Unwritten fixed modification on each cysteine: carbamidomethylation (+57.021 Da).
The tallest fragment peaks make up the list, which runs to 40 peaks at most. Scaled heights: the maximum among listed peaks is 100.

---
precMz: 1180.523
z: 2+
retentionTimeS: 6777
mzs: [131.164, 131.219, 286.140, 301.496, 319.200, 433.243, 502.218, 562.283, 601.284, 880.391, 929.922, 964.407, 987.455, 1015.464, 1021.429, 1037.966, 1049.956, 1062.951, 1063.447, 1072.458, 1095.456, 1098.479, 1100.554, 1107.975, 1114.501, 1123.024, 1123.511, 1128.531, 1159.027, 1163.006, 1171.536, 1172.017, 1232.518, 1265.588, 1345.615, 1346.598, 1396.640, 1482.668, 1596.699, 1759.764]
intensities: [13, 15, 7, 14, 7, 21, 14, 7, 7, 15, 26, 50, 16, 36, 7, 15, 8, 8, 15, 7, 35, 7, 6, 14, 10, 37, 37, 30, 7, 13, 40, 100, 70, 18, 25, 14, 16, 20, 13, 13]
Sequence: DGLTDVYNHIHMGNCAENTAK
How sure: confident
Modifications: only the fixed ones
Chemical formula: C97H150N30O35S2
Explained intensity: 82%
Backbone bonds with an ion: 13 of 20
Ion assignments: 1172.02 = p-NH3^2; 1232.52 = y11; 964.41 = y9; 1171.54 = p-H2O^2; 1123.02 = y20^2; 1015.46 = b9; 1095.46 = y10; 1128.53 = b10; 929.92 = y16^2; 1345.62 = y12; 433.24 = y4; 1482.67 = y13; 1265.59 = b11; 987.46 = a9; 1396.64 = b12; 1063.45 = b19-NH3^2; 880.39 = y15^2; 1037.97 = y18^2; 502.22 = b5; 1759.76 = y15; 1596.70 = y14; 1114.50 = y20-NH3^2; 1062.95 = b19-H2O^2; 1021.43 = b18^2; 286.14 = b3; 601.28 = b6; 1098.48 = b20-H2O^2; 319.20 = y3; 562.28 = y5

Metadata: A survey of the proteomes of about 100 taxonomically diverse organisms from all kingdoms of life (bacteria, archaea, protists, fungi, plants, animals), measured with one standardized workflow using a microstructured chromatography column. Eukaryotic digests were split into 8 high-pH reversed-phase fractions, while prokaryotes were measured as single runs. The data are used to compare proteome composition across species and to train peptide property prediction. The sample: organism: Gallus gallus; fraction: high-pH fraction 7. Proteins were subjected to digestion with trypsin. MS instrument: Q Exactive | fragmentation: HCD.